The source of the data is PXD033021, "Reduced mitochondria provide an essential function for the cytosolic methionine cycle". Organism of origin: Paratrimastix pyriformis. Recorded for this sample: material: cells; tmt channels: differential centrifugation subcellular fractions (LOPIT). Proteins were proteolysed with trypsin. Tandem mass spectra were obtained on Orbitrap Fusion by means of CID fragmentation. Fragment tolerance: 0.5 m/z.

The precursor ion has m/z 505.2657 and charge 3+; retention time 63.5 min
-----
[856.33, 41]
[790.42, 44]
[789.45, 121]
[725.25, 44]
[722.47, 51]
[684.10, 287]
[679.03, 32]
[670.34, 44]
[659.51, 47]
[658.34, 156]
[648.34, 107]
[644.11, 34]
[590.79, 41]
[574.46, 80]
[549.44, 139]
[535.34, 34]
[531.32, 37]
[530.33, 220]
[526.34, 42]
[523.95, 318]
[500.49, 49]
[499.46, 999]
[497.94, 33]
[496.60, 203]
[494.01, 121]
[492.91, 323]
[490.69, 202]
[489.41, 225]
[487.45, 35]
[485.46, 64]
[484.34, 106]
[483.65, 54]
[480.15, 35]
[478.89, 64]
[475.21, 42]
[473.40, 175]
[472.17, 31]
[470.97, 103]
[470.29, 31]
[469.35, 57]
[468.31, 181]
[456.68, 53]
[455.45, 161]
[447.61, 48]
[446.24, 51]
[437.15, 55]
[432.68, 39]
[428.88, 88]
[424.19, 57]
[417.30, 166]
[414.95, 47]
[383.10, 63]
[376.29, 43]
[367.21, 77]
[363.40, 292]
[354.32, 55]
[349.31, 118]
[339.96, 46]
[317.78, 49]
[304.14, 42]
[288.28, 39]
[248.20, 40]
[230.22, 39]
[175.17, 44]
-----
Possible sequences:
1. (tmt)-HTPC(cam)MQLIER (very strong, 99%)
Mods: a TMT 6/10/11-plex tag on the N-terminus and carbamidomethylation on C4 | Molecular formula: C61[13C]4H109N18[15N]O18S2 | Explained intensity: 53% | Bond coverage: 9 of 9 | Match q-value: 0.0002 | Source protein: Ubiquitin carboxyl-terminal hydrolase 7 (PAPYR_10420, A0ABQ8UAX6) | Species: Paratrimastix pyriformis | Measured neutral mass: 1512.775 Da | Order not shown by the fragments: none
Fragment assignments: 175.17: y1; 304.14: y2; 417.30: y3; 530.33: y4; 658.34: y5; 789.45: y6; 475.21: y7²⁺; 523.95: y8²⁺; 574.46: y9²⁺; 367.21: b1; 468.31: b2; 363.40: b4²⁺; 856.33: b5; 428.88: b5²⁺; 492.91: b6²⁺; 549.44: b7²⁺; 670.34: b9²⁺; 499.46: p-H2O³⁺; 469.35: b2 M+1; 531.32: y4 M+1; 659.51: y5 M+1; 790.42: y6 M+1